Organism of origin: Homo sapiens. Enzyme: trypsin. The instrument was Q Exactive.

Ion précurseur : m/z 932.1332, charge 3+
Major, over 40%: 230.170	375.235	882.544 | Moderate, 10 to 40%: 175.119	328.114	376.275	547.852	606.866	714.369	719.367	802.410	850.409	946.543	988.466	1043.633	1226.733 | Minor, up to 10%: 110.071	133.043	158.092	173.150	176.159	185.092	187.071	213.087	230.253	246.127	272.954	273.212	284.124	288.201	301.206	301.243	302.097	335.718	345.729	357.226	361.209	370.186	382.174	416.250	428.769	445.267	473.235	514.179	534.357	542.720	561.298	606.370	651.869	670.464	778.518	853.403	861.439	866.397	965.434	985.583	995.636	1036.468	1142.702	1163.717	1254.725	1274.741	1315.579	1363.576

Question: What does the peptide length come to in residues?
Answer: 21 residues long.

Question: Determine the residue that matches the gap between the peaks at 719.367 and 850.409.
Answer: Delta = 131.042; match: methionine (M) (residue mass 131.040).

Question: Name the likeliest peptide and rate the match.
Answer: (+229.16)-M(+15.99)K(+229.16)PDIVC(+57.02)IPDDADMGTADSLR
How sure: good, 95%
Alternative assignments: none

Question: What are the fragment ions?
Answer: 133.043 immonium C(cam), 158.092 y1-17, 175.119 y1, 230.170 intact tag, 288.201 y2, 302.097 internal-DDA, 328.114 internal-PDD, 357.226 y3-18, 375.235 y3, 473.235 y4-17, 514.179 internal-PDDAD, 561.298 y5, 670.464 b2-64, 719.367 y7, 850.409 y8, 882.544 b4-64, 946.543 b4, 965.434 y9, 1036.468 y10, 1254.725 b7-64, 1363.576 y13

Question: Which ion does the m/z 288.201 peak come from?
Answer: Ion y2 is the peak at m/z 288.201: the last 2 residues (LR), charge 1+.

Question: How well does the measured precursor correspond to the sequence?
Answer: +0.9 ppm, based on a calculated m/z of 932.1324.

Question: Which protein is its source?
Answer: Translation initiation factor eIF2B subunit gamma (EIF2B3, Q9NR50), residues 71 to 91.

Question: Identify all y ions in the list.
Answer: y1, y2, y3, y5, y7, y8, y9, y10 and y13.